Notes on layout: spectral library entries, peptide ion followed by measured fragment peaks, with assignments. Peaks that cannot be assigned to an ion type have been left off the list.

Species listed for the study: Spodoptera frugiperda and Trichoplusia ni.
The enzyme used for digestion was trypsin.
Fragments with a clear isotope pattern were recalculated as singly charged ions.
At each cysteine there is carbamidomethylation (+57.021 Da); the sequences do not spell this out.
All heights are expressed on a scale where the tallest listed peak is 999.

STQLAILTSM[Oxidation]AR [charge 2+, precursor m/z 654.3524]
171.077 100 b2-H2O
175.119 142 y1
299.136 451 b3-H2O
317.146 328 b3
430.229 187 b4
480.224 90 y4
501.271 151 b5
517.274 120 y5-CH4SO
581.273 496 y5
614.349 95 b6
630.356 656 y6-CH4SO
694.358 999 y6
743.443 662 y7-CH4SO
807.439 834 y7
814.485 788 y8-CH4SO
878.480 941 y8
927.562 366 y9-CH4SO
991.558 475 y9
How sure: almost certain

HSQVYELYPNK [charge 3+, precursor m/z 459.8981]
129.103 86 y1-H2O
130.087 33 y1-NH3
136.076 999 imm(Y)
147.113 54 y1
184.108 37 internal PN-CO
212.103 165 internal PN
216.099 19 internal SQ
225.099 144 b2
244.129 36 y2-NH3
261.156 144 y2
265.119 35 internal YE-CO
293.113 78 internal YE
335.146 97 b3-H2O
340.198 51 y3-H2O
341.180 87 y3-NH3
353.157 321 b3
358.209 968 y3
364.154 17 b6-NH3 2+
424.231 138 a4
434.215 47 b4-H2O
452.226 731 b4
503.258 41 y4-H2O
504.250 19 y4-NH3
521.273 311 y4
587.297 56 a5
597.282 16 b5-H2O
615.287 160 b5
634.354 111 y5
716.338 20 a6
726.321 13 b6-H2O
744.337 297 b6
763.400 150 y6
857.412 51 b7
926.470 15 y7
How sure: almost certain

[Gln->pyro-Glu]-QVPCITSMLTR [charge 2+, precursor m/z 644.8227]
175.119 33 y1
183.113 24 a2
230.096 162 internal PC-CO
258.091 468 internal PC
276.167 73 y2
280.165 32 a3
371.174 99 internal PCI
375.172 17 internal CIT
389.250 30 y3
491.247 21 y8 2+
520.291 60 y4
530.766 21 y9-H2O 2+
607.325 245 y5
708.372 857 y6
821.455 796 y7
981.487 594 y8
1078.540 999 y9
How sure: almost certain

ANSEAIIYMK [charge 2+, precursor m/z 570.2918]
129.102 193 y1-H2O
130.086 126 y1-NH3
136.076 246 imm(Y)
147.113 430 y1
158.092 61 a2
169.061 336 b2-NH3
185.128 44 internal AI
186.088 458 b2
189.086 42 internal SE-CO
202.082 54 internal NS
217.081 79 internal SE
255.110 59 b3-H2O
270.109 43 internal SEA-H2O
273.121 69 b3
277.155 64 internal IY
278.155 295 y2
288.119 155 internal SEA
298.212 154 internal AII
384.153 44 b4-H2O
385.137 147 b4-NH3
390.240 39 internal IIY
401.204 147 internal SEAI
441.217 608 y3
456.176 43 b5-NH3
468.745 39 y8-H2O 2+
525.773 60 y9-H2O 2+
554.305 474 y4
667.388 334 y5
738.425 881 y6
867.465 314 y7
954.498 999 y8
How sure: almost certain

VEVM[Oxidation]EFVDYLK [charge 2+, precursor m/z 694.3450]
120.081 210 imm(F)
201.123 833 a2
229.118 999 b2
247.110 269 internal VM[Oxidation]
260.196 246 y2
538.286 240 y4
784.430 431 y6
913.468 732 y7
1060.507 431 y8
1095.580 289 y9-CH4SO
How sure: almost certain

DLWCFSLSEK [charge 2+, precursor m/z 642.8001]
120.081 128 imm(F)
147.112 105 y1
159.092 999 imm(W)
201.124 669 a2
363.188 168 y3
563.304 196 y5
710.375 455 y6
853.370 171 y7-NH3
870.404 740 y7
1056.475 316 y8
How sure: almost certain